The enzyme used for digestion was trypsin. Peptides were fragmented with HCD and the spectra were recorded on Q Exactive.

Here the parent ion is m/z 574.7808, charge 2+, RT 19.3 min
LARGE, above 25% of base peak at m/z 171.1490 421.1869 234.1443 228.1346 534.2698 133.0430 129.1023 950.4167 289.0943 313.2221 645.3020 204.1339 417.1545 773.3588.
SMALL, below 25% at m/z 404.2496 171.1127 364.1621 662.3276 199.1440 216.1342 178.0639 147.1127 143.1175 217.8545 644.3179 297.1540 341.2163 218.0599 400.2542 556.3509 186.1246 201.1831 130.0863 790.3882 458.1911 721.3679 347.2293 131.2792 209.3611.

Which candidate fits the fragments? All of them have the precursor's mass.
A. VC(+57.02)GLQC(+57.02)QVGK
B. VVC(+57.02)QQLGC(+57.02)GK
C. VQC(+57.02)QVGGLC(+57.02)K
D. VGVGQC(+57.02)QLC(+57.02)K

B; VVC(+57.02)QQLGC(+57.02)GK.

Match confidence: 99%
Marked peaks: 129.1023 [y1-H2O], 130.0863 [y1-NH3], 133.0430 [immonium C(cam)], 143.1175 [internal LG-CO], 147.1127 [y1], 171.1127 [internal LG], 171.1490 [a2], 186.1246 [y2-H2O], 199.1440 [b2], 204.1339 [y2], 218.0599 [internal GC(+57.02)], 289.0943 [internal C(+57.02)Q], 364.1621 [y3], 417.1545 [internal C(+57.02)QQ], 421.1869 [y4], 534.2698 [y5], 645.3020 [y6-NH3], 662.3276 [y6], 773.3588 [y7-NH3], 790.3882 [y7], 950.4167 [y8]